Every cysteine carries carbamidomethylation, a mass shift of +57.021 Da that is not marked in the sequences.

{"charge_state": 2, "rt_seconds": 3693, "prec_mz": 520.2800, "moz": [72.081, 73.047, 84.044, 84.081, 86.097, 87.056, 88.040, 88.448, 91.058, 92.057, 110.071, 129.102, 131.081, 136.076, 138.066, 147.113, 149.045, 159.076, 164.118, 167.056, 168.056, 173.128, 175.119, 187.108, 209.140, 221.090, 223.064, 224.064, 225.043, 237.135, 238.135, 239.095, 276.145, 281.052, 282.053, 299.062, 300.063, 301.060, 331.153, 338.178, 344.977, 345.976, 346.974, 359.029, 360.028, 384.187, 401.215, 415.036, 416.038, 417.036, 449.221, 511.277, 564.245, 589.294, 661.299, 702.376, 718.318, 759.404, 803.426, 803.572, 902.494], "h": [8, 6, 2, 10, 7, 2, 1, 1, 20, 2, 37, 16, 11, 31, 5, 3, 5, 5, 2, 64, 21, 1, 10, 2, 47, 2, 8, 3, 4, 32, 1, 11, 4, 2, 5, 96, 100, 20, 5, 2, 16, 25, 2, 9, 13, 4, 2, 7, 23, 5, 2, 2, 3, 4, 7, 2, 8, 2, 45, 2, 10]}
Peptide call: HVTISTPER - 0.99
Mods: none
Molecular formula: C44H74N14O15
Bond coverage: 6 of 8
From protein: SCP domain-containing protein (CELE_F57B7.2, B6EU60)
Taxon: Caenorhabditis elegans
Assignments: 175.119 -> y1+ +R, 401.215 -> y3+ +PE, 589.294 -> y5+ +ST, 702.376 -> y6+ +I, 803.426 -> y7+ +T, 902.494 -> y8+ +V, 237.135 -> b2+ +HV, 384.187 -> y3-NH3+, 209.140 -> a2+, 511.277 -> prec-H2O++, 72.081 -> immonium V, 84.044 -> immonium E-H2O, 86.097 -> immonium L/I, 110.071 -> immonium H

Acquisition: The specimen is from Caenorhabditis elegans. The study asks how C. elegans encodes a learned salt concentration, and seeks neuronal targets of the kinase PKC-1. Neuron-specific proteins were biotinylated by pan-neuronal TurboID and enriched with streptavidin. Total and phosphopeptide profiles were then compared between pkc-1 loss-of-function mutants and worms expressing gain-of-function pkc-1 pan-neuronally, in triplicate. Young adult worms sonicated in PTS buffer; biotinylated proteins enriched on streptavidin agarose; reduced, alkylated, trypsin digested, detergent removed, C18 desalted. Sample conditions: material: whole animals, neuronal proteins labelled by TurboID; genotype: pan-neuronal pkc-1(A160E) gain of function; pan-neuronal TurboID; time: young adult; extract: streptavidin-enriched proteins, total peptides. The protease used was trypsin. Spectra were recorded on Q Exactive HF using HCD fragmentation.